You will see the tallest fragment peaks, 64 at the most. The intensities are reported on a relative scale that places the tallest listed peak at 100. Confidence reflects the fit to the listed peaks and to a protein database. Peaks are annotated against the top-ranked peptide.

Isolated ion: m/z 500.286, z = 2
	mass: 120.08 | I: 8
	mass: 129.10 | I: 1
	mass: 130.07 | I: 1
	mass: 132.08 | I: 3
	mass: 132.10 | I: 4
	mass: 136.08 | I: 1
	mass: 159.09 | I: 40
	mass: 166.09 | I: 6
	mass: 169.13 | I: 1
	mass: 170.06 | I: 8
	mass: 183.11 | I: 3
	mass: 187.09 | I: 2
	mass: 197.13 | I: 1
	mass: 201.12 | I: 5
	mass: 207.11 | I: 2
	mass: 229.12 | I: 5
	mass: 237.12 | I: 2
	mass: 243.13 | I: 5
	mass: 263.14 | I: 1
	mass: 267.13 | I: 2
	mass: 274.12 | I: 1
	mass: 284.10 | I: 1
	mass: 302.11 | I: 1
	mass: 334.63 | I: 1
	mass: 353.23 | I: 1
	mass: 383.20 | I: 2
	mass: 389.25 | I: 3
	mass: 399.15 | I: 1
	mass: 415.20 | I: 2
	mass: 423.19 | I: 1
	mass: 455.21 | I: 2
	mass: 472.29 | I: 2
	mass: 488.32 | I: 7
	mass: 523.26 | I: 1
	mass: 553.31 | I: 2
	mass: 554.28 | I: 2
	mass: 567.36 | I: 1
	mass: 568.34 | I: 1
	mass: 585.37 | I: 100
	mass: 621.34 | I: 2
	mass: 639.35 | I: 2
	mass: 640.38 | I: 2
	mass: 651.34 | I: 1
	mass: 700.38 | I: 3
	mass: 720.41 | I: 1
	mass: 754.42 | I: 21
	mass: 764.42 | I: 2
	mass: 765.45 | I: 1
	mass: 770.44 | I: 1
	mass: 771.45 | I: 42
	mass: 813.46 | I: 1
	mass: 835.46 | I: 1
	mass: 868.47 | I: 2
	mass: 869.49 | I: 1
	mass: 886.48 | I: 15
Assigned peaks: 132.10 y1 | 389.25 y3 | 488.32 y4 | 585.37 y5 | 771.45 y6 | 886.48 y7 | 229.12 b2 | 415.20 b3 | 868.47 b7 | 567.36 y5-18 | 568.34 y5-17 | 754.42 y6-17 | 201.12 a2 | 169.13 PV-28 internal | 197.13 PV internal | 274.12 DW-28 internal | 302.11 DW internal | 353.23 PVR internal | 159.09 immonium W
Proposed peptides:
1. LDWPVRTL | 0.99
Mods: none | Formula: C47H74N12O12 | Calculated mass: 998.5549 Da | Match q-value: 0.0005 | Protein's organism: Homo sapiens | Stretches of unproven order: R6-T7

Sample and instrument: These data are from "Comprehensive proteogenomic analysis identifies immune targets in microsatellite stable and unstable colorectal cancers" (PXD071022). The biological source of the sample is Homo sapiens. Sample conditions: material: primary tumor tissue (large intestine); clinical group: colorectal adenocarcinoma; extract: HLA class I peptides (W6/32 immunoprecipitation). Enzyme: none (no digestion step). Spectra were acquired on Orbitrap Ascend.